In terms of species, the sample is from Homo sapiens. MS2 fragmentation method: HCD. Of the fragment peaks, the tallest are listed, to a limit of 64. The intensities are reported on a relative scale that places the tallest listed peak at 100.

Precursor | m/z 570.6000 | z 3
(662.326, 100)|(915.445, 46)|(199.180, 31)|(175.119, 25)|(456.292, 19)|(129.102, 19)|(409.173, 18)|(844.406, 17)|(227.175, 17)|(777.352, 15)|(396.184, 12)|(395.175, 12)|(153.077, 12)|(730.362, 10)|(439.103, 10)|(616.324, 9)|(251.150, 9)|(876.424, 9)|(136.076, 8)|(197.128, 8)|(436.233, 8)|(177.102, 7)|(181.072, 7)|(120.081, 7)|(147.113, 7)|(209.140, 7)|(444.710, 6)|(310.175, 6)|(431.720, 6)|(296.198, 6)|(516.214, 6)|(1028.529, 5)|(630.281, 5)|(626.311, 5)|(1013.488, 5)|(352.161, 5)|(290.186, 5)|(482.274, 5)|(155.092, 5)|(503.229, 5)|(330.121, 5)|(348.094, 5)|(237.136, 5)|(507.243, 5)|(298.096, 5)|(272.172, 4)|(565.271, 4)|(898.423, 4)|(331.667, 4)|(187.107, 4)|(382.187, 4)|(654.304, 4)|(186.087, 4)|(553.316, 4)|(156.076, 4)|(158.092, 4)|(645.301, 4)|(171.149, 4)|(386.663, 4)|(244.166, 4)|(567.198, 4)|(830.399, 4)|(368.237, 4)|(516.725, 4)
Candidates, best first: {"[Carbamyl]-HC[Carbamidomethyl]DKLHVDPENFR": "99%"}
Bonds covered: 8 of 12
Neutral mass: 1708.778 Da
Order taken from the database: C2-L5, N11-F12
Fragment matches:
(662.326, 100) "y_5"|(915.445, 46) "?"|(199.180, 31) "?"|(175.119, 25) "y_1"|(456.292, 19) "?"|(129.102, 19) "?"|(409.173, 18) "b_6-NH3++"|(844.406, 17) "?"|(227.175, 17) "?"|(777.352, 15) "y_6"|(396.184, 12) "?"|(395.175, 12) "?"|(153.077, 12) "a_1"|(730.362, 10) "?"|(439.103, 10) "?"|(616.324, 9) "?"|(251.150, 9) "?"|(876.424, 9) "y_7"|(136.076, 8) "?"|(197.128, 8) "?"|(436.233, 8) "y_3"|(177.102, 7) "?"|(181.072, 7) "b_1"|(120.081, 7) "imm F"|(147.113, 7) "?"|(209.140, 7) "?"|(444.710, 6) "?"|(310.175, 6) "?"|(431.720, 6) "?"|(296.198, 6) "?"|(516.214, 6) "?"|(1028.529, 5) "?"|(630.281, 5) "?"|(626.311, 5) "?"|(1013.488, 5) "y_8"|(352.161, 5) "internal-HVD"|(290.186, 5) "?"|(482.274, 5) "?"|(155.092, 5) "?"|(503.229, 5) "?"|(330.121, 5) "?"|(348.094, 5) "?"|(237.136, 5) "?"|(507.243, 5) "y_8++"|(298.096, 5) "?"|(272.172, 4) "?"|(565.271, 4) "y_4"|(898.423, 4) "?"|(331.667, 4) "y_5++"|(187.107, 4) "?"|(382.187, 4) "?"|(654.304, 4) "?"|(186.087, 4) "?"|(553.316, 4) "?"|(156.076, 4) "?"|(158.092, 4) "y_1-NH3"|(645.301, 4) "y_5-NH3"|(171.149, 4) "?"|(386.663, 4) "?"|(244.166, 4) "?"|(567.198, 4) "b_4-NH3"|(830.399, 4) "?"|(368.237, 4) "?"|(516.725, 4) "?"